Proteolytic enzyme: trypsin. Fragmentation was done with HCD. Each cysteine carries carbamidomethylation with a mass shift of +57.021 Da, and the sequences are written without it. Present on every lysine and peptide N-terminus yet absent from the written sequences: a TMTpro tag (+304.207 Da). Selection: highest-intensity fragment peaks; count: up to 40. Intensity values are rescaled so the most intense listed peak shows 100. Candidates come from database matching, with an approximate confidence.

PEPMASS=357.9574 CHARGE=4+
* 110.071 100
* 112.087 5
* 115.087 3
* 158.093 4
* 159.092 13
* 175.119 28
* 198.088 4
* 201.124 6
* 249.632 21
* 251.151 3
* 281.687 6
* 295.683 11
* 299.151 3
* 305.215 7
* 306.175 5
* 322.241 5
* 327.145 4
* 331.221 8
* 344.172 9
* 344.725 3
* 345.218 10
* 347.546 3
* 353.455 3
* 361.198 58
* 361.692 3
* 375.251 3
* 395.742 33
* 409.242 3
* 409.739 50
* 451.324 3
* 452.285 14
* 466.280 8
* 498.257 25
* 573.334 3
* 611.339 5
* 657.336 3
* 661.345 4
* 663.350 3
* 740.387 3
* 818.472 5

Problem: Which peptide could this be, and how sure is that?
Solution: REVELHWR (99%)

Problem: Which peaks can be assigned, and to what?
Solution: [(175.12, "y1"), (361.20, "y2"), (498.26, "y3"), (249.63, "y3(2+)"), (611.34, "y4"), (306.18, "y4(2+)"), (740.39, "y5"), (295.68, "b2(2+)"), (345.22, "b3(2+)"), (818.47, "b4"), (409.74, "b4(2+)"), (466.28, "b5(2+)"), (158.09, "y1-NH3"), (344.17, "y2-NH3"), (361.69, "y5-H2O(2+)"), (573.33, "b2-NH3"), (353.46, "precursor-H2O(4+)"), (251.15, "int. LH"), (110.07, "H immonium"), (112.09, "R-NH3 immonium"), (159.09, "W immonium"), (305.22, "tag ion")]

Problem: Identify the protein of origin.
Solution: MAP kinase-activated protein kinase 2 (MAPKAPK2, P49137), residues 103 to 110.

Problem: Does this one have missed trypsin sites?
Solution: The chain stayed uncut after R1, which makes 1.

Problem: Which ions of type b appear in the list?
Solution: b2, b3, b4 and b5.

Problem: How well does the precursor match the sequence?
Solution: Calculated m/z: 357.9562; error: +3.3 ppm.